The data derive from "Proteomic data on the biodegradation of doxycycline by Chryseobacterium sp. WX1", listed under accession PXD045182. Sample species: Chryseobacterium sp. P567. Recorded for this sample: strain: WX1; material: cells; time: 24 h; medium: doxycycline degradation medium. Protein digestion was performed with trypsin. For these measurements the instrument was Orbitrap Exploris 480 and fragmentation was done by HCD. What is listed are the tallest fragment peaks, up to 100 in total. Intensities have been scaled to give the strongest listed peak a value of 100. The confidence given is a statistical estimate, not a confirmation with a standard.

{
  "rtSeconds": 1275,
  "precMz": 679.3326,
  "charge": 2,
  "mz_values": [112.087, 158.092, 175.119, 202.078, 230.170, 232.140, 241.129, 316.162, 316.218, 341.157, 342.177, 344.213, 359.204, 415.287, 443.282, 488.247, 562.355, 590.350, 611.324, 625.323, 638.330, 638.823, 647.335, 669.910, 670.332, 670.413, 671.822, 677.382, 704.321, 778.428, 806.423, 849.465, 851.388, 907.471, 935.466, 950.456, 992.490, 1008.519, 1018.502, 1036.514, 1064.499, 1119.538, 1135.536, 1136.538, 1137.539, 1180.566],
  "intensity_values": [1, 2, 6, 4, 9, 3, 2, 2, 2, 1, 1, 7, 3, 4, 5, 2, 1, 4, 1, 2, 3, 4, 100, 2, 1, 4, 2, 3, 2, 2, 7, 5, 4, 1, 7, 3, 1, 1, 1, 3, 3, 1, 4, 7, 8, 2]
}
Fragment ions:
175.119,y1 +R
344.213,b1 +(tmt)-N
443.282,b2 +V
590.350,b3 +F
677.382,b4 +S
806.423,b5 +E
935.466,b6 +E
1036.514,b7 +T
158.092,y1-NH3
359.204,y3-CH4SO
488.247,y4-CH4SO
704.321,y6-CH4SO
851.388,y7-CH4SO
950.456,y8-CH4SO
1018.502,b7-H2O
316.218,a1
415.287,a2
562.355,a3
778.428,a5
907.471,a6
1008.519,a7
647.335,p-CH4SO(2+)
670.332,p-H2O(2+)
112.087,imm. R-NH3
230.170,cleaved tag
Likeliest peptide: (tmt)-NVFSEETM(ox)R
P(correct): 0.99
Modified residues: a TMT 6/10/11-plex tag on the N-terminus and oxidation on M8 | Explained intensity: 74% | Cleavages seen: 8 of 8 | Residues the ladder does not order: none